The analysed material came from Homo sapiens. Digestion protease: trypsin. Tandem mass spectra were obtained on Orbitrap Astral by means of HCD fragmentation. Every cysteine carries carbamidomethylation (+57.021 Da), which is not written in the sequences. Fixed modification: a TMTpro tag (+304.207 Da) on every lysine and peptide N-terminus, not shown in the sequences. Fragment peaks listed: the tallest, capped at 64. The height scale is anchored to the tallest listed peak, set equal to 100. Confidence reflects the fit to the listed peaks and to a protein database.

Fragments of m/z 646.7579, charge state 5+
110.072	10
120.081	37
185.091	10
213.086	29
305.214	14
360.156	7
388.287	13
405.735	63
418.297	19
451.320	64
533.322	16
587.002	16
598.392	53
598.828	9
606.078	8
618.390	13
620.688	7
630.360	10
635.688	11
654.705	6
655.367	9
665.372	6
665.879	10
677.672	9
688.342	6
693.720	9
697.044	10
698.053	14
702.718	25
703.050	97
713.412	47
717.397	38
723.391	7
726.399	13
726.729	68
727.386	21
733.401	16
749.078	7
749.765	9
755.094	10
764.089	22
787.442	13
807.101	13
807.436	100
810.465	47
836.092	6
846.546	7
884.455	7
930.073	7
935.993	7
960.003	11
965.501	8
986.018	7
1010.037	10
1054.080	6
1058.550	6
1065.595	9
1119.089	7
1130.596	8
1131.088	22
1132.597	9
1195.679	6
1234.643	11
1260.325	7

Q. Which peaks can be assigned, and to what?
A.
* 807.44 = b17^3
* 703.05 = b14^3
* 726.73 = b15^3
* 451.32 = y1
* 405.74 = y4^2
* 598.39 = y2
* 810.47 = y4
* 713.41 = y3
* 120.08 = imm. F
* 213.09 = internal PD
* 727.39 = y10-18^2
* 418.30 = b1
* 733.40 = b4
* 587.00 = b11^3
* 305.21 = whole tag
* 787.44 = b9-17^2
* 185.09 = internal PD-28
* 360.16 = internal PDF
* 1054.08 = b14^2

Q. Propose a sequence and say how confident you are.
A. IAEDDGKPRPAFSNALEPDFK
Match confidence: 99%
Also possible: nothing close

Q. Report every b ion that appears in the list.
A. b1, b4, b11, b14, b15 and b17.

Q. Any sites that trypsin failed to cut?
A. There are none.